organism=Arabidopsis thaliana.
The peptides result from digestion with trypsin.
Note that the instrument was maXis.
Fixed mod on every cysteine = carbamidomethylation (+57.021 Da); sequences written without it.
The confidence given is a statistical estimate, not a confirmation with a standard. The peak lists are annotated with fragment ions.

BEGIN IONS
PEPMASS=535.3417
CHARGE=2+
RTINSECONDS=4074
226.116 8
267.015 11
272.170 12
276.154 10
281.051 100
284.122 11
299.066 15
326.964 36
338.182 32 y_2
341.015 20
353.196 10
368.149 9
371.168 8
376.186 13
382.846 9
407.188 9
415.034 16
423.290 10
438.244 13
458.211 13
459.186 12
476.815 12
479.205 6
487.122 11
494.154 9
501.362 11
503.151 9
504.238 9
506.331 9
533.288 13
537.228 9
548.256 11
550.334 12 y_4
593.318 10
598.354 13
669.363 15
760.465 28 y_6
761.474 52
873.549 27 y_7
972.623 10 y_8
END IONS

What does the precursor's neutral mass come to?
In daltons, 1068.669, from (m/z − 1.00728) × 2.

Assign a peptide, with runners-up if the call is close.
PVIPLVLYR (high)

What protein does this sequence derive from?
Mediator of RNA polymerase II transcription subunit 23 (MED23, F4I4P3), residues 1123 to 1131; it is shared, with other genes numbering 3.